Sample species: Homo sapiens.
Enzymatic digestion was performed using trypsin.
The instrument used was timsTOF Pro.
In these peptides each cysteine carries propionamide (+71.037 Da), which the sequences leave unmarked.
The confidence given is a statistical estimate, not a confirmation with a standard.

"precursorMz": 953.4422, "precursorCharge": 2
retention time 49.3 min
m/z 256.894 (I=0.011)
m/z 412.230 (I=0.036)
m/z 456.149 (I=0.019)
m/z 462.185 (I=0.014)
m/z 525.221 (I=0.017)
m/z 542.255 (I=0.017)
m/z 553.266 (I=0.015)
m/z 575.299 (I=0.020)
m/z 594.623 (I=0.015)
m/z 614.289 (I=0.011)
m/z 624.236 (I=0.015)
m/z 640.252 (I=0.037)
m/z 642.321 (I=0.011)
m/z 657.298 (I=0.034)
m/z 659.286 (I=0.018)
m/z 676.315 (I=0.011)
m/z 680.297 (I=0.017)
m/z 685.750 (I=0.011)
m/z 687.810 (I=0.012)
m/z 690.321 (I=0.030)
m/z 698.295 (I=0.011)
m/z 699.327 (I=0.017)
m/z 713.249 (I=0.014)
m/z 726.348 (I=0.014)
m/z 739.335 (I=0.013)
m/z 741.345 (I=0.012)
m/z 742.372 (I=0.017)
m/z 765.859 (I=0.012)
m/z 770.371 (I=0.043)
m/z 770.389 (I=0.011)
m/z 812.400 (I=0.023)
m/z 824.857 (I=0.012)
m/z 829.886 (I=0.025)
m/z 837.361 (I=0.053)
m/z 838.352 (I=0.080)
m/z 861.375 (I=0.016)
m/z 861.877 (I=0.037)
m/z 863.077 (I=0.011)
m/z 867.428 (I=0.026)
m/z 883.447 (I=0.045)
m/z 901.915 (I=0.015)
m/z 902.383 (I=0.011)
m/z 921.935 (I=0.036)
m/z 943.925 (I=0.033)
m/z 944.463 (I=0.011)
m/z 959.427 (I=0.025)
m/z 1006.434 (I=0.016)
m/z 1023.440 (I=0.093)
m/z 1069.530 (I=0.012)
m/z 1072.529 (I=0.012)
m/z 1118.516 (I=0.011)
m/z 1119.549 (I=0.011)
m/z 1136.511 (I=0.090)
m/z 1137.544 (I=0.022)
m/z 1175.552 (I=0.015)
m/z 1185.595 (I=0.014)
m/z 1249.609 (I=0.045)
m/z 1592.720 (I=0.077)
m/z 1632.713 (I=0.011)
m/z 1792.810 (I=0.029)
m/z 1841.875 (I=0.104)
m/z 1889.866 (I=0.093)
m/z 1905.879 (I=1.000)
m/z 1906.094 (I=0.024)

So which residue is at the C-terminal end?
That is lysine (K).

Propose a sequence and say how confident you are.
* IAENNDLLWM[Oxidation]DYHQK (firm)

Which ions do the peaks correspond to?
412.230 y3 +HQK, 575.299 y4 +Y, 690.321 y5 +D, 837.361 y6 +M[Oxidation], 1023.440 y7 +W, 1136.511 y8 +L, 1249.609 y9 +L, 1592.720 y12 +NND, 861.375 y13(2+) +E, 1792.810 y14 +A, 542.255 b5, 770.371 b7 +DL, 883.447 b8 +L, 1069.530 b9 +W, 1072.529 y8-CH4SO, 1118.516 y8-H2O, 525.221 b5-NH3, 640.252 b6-NH3, 742.372 a7, 1905.879 prec

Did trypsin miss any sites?
It has none.

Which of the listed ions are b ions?
b5, b7, b8 and b9.